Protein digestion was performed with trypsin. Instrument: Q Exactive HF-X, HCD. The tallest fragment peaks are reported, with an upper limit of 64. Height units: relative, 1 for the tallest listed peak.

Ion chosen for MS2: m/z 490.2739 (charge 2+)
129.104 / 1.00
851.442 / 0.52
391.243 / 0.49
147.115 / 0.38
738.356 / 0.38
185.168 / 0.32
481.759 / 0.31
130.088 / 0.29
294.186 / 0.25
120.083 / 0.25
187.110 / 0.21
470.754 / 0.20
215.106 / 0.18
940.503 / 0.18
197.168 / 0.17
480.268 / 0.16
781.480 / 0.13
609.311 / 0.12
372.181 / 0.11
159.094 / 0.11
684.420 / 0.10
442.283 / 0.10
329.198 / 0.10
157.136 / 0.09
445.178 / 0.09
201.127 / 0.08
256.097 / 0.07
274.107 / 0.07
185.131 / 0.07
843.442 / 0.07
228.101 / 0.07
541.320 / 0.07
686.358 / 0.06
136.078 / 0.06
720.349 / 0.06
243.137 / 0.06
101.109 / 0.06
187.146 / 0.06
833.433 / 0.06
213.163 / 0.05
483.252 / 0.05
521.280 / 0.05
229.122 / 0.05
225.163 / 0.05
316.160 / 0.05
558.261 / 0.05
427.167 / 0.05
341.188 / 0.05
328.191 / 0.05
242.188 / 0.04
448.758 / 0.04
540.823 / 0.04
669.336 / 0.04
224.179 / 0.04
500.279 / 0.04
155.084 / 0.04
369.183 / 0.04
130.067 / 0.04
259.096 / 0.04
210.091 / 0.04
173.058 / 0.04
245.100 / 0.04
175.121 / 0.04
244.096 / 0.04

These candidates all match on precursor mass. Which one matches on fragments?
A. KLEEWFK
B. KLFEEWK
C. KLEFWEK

KLEEWFK, choice A.

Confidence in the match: almost certain, 99%
Fragment matches:
y1	147.12
y2	294.19
y3	480.27
y4	609.31
y5	738.36
y6	851.44
b2	242.19
b4	500.28
b5	686.36
b6	833.43
y1-H2O	129.10
y1-NH3	130.09
y5-H2O	720.35
b2-H2O	224.18
b2-NH3	225.16
b4-NH3	483.25
b5-NH3	669.34
a1	101.11
parent-NH3++	481.76
internal LEE	372.18
internal EEW-H2O	427.17
internal EEW	445.18
internal LEEW	558.26
imm F	120.08
imm W	159.09
Likely co-fragmented peptide: DGTIAIDPGGKLPGR (3+, m/z 489.61): b2 173.06, y1 175.12, b3 274.11, y3 329.20, y4 442.28, y8 781.48